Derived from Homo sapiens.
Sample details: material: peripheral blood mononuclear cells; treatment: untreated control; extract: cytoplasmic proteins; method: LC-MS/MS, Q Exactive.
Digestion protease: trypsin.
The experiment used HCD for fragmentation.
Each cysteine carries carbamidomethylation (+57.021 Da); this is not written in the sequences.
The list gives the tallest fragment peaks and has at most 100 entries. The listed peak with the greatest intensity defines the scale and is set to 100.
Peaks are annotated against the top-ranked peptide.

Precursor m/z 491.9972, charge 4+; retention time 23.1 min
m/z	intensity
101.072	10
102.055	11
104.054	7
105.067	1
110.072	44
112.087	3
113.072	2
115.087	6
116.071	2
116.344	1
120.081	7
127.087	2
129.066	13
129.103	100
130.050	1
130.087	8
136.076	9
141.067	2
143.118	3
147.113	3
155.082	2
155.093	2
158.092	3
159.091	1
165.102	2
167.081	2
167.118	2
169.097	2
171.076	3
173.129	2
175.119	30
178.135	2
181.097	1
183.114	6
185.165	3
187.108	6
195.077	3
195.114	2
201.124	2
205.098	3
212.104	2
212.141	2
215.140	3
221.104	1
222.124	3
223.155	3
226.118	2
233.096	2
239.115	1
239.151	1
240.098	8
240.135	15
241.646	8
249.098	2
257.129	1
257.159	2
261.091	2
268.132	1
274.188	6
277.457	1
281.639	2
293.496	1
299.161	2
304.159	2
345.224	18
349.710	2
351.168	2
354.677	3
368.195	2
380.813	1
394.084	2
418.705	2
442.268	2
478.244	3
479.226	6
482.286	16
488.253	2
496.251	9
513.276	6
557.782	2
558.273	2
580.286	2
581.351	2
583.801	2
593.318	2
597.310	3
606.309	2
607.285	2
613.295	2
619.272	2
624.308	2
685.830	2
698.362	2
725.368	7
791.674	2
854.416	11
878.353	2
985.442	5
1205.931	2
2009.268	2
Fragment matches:
Q immonium 101.072
E immonium 102.055
M immonium 104.054
H immonium 110.072
R-NH3 immonium 112.087
y1-NH3 158.092
y1 175.119
a2 212.104
internal ME-CO 233.096
b2 240.098
y4++ 241.646
y2-NH3 257.159
internal ME 261.091
y2 274.188
y5++ 299.161
y3 345.224
b3-NH3 351.168
y6-NH3++ 354.677
b3 368.195
y7-H2O++ 418.705
b4-H2O 478.244
b4-NH3 479.226
y4 482.286
internal VEKM 488.253
b4 496.251
internal QKQQ 513.276
y5-NH3 580.286
y5 597.310
b5-H2O 606.309
b5-NH3 607.285
y10-NH3++ 613.295
b5 624.308
y6 725.368
y7 854.416
y8 985.442
Top hit: [-17.0265]-QQKQQVEKMEQDHAVR, 0.99
Backbone bonds with an ion: 12 of 15
From protein: Serine/threonine-protein kinase 10 (STK10, O94804)
Organism: Homo sapiens
Order taken from the database: Q1-Q2, V6-K8